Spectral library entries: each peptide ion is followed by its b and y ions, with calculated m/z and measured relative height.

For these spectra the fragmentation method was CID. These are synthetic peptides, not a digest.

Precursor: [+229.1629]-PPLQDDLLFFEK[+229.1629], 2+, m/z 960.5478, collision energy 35
376.276 40 y1
424.276 3 b2
505.318 19 y2
537.360 11 b3
652.387 37 y3
665.418 13 b4
692.372 2 y9++
780.445 80 b5
797.440 3 y11++
799.455 30 y4
895.472 100 b6
912.539 17 y5
1008.556 18 b7
1025.623 85 y6
1121.640 41 b8
1140.650 97 y7
1255.677 17 y8
1268.709 38 b9
1383.736 13 y9
1415.777 15 b10
1496.820 7 y10
1544.820 48 b11
1593.873 33 y11

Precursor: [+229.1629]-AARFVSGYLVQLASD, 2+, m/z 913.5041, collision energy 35
301.207 1 b1
372.244 1 b2
528.346 3 b3
533.257 3 y5
541.303 4 b8++
597.845 9 b9++
632.325 3 y6
647.379 13 b10++
675.414 7 b4
711.409 46 b11++
727.886 55 y13++
745.409 11 y7
763.404 8 y14++
767.951 50 b12++
774.482 9 b5
803.469 63 b13++
846.985 100 b14++
861.514 11 b6
965.494 3 y9
1052.526 1 y10
1081.599 8 b8
1151.594 3 y11
1194.683 7 b9
1293.752 12 b10
1298.663 3 y12
1421.810 5 b11
1525.801 3 y14

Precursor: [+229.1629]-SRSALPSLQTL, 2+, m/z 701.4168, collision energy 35
233.150 3 y2
361.208 2 y3
372.732 2 b5++
421.258 4 b6++
464.774 12 b7++
473.303 3 b2
474.292 1 y4
521.316 14 b8++
543.319 2 y10++
560.335 1 b3
561.324 1 y5
585.346 100 b9++
631.372 6 b4
635.869 55 b10++
658.377 24 y6
744.457 47 b5
771.461 3 y7
928.541 8 b7
929.530 3 y9
1041.625 23 b8
1085.631 1 y10
1169.684 14 b9